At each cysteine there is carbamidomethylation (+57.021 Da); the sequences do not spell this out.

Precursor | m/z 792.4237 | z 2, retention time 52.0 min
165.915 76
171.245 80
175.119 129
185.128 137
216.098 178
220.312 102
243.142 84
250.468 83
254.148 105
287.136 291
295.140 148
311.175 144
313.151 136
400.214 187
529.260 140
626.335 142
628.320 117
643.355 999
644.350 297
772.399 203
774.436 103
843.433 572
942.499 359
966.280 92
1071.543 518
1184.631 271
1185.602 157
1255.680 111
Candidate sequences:
#1 ISQALEVAEPGVTNR 99%
PTMs: none
Matched intensity: 73%
Bonds covered: 8 of 14
Source protein: Septation ring formation regulator EzrA (ezrA, Q97RK0)
Protein positions: 547-561
Organism: Streptococcus pneumoniae
Peak assignments:
165.915 76 n/a
171.245 80 n/a
175.119 129 y1
185.128 137 internal AL
216.098 178 internal SQ
220.312 102 n/a
243.142 84 n/a
250.468 83 n/a
254.148 105 internal PGV
287.136 291 internal SQA
295.140 148 n/a
311.175 144 b3-H2O
313.151 136 n/a
400.214 187 b4
529.260 140 n/a
626.335 142 y6-NH3
628.320 117 n/a
643.355 999 y6
644.350 297 n/a
772.399 203 y7
774.436 103 n/a
843.433 572 y8
942.499 359 y9
966.280 92 n/a
1071.543 518 y10
1184.631 271 y11
1185.602 157 n/a
1255.680 111 y12

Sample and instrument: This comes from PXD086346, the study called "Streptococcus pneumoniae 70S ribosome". The sample analysed here came from Streptococcus pneumoniae TIGR4. Sample details: strain: TIGR4; material: purified 70S ribosome; extract: in-gel trypsin digest, three gel slices. Digestion: trypsin. The instrument in this experiment was Q Exactive HF.